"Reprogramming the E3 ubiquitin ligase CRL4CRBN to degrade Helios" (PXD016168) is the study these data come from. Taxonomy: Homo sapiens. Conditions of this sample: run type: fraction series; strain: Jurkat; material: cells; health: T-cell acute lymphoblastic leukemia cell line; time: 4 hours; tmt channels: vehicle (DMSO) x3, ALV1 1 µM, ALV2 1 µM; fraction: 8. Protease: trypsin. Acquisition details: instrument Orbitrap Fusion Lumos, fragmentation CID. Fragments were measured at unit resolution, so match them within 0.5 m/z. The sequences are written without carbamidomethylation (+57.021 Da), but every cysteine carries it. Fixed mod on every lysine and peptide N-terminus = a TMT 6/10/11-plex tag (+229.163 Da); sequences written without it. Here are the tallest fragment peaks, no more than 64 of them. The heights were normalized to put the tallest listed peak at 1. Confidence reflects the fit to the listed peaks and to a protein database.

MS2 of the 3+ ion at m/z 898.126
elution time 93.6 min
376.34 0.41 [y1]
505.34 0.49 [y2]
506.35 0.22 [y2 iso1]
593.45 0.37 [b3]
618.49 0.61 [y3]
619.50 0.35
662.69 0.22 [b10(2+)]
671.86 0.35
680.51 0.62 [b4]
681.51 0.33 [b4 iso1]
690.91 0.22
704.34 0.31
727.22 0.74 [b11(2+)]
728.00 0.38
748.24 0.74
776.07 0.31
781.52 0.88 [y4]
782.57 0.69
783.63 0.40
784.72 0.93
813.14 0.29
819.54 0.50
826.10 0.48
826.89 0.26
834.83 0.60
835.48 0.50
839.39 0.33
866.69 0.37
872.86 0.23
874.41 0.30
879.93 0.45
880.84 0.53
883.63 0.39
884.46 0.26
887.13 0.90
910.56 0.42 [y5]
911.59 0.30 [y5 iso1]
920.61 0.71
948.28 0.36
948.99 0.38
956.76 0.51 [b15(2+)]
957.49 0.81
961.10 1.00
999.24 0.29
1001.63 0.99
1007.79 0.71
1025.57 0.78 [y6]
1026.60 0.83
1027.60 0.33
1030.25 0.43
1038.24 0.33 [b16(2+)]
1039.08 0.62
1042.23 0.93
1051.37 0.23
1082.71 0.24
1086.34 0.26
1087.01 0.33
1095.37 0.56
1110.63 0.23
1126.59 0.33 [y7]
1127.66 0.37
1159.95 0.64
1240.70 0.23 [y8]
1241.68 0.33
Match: LHISPSNMTNQNTN[Deamidated]EYLEK
ID confidence: very likely, 95%
Alternative assignments: none close
Modified residues: deamidation on N14; Chemical formula: C110[13C]8H188N28[15N]2O39S; Intensity explained: 26%; Backbone bonds with an ion: 11 of 18; Protein: Histone deacetylase 1 (HDAC1, Q13547); Protein positions: 343-361; Protein's organism: Homo sapiens; Stretches of unproven order: L1-I3, P5-N10